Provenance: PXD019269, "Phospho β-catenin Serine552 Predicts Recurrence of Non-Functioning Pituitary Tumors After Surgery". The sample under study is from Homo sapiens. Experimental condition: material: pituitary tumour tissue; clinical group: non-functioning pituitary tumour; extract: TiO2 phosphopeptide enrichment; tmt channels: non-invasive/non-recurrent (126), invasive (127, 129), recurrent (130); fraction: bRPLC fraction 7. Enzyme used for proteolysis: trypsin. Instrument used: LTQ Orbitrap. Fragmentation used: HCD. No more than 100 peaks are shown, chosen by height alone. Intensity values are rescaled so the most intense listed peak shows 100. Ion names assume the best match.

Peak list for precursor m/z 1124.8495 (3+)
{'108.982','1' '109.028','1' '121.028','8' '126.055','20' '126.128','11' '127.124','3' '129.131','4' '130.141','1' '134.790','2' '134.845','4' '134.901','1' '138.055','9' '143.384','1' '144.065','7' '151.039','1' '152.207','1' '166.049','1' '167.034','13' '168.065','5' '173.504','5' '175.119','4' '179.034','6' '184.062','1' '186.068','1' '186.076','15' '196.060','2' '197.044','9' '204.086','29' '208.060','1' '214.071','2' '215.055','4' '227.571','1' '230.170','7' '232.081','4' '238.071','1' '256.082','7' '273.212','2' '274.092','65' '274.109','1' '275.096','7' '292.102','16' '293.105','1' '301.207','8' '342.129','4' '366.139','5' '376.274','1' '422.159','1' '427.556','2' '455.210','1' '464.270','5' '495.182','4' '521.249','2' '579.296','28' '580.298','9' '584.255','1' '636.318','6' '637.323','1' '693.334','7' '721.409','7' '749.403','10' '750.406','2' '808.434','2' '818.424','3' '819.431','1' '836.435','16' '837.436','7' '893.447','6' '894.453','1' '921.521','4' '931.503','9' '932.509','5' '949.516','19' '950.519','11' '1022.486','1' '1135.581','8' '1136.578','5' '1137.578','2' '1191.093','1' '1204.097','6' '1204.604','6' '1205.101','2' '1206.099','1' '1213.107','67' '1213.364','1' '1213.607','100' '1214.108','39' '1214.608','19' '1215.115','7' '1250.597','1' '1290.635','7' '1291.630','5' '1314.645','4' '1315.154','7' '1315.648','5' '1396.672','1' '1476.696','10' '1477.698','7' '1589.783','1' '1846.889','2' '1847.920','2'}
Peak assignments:
m/z 175.119: y1 +R
m/z 521.249: y4 +SQM
m/z 693.334: y6 +TA
m/z 893.447: y8 +TV
m/z 1022.486: y9 +E
m/z 1135.581: y10 +I
m/z 1250.597: y11 +D
m/z 1476.696: y13 +PE
m/z 1589.783: y14 +L
m/z 301.207: b1 +[TMT6plex]-A
m/z 464.270: b2 +Y
m/z 579.296: b3 +D
m/z 636.318: b4 +G
m/z 749.403: b5 +L
m/z 836.435: b6 +S
m/z 949.516: b7 +L
m/z 1290.635: b10 +PED
m/z 818.424: b6-H2O
m/z 931.503: b7-H2O
m/z 273.212: a1
m/z 721.409: a5
m/z 808.434: a6
m/z 921.521: a7
m/z 138.055: HexNAc fragment
m/z 144.065: HexNAc fragment
m/z 168.065: HexNAc-2H2O
m/z 186.076: HexNAc-H2O
m/z 204.086: HexNAc
m/z 274.092: NeuAc-H2O
m/z 292.102: NeuAc
m/z 366.139: HexHexNAc
m/z 1213.107: Y0²⁺
m/z 1314.645: Y1²⁺
m/z 342.129: internal PED
m/z 455.210: internal LPED
m/z 584.255: internal PEDIE
m/z 230.170: whole tag
m/z 126.128: reporter
m/z 127.124: reporter
m/z 129.131: reporter
m/z 130.141: reporter
m/z 275.096: NeuAc-H2O isotope
m/z 293.105: NeuAc isotope
m/z 580.298: b3 isotope
m/z 637.323: b4 isotope
m/z 750.406: b5 isotope
m/z 819.431: b6-H2O isotope
m/z 837.436: b6 isotope
m/z 894.453: y8 isotope
m/z 932.509: b7-H2O isotope
m/z 950.519: b7 isotope
m/z 1136.578: y10 isotope
m/z 1137.578: y10 2nd isotope
m/z 1213.607: Y0²⁺ isotope
m/z 1214.108: Y0²⁺ 2nd isotope
m/z 1214.608: Y0²⁺ 3rd isotope
m/z 1291.630: b10 isotope
m/z 1315.154: Y1²⁺ isotope
m/z 1315.648: Y1²⁺ 2nd isotope
m/z 1477.698: y13 isotope
Top candidate: [TMT6plex]-AYDGLSLPEDIETVTASQMR plus O-linked sugar of composition HexNAc1Hex1NeuAc2 (+947.323 Da), site not determined
Confidence: 90%
Measured neutral mass: 3371.527 Da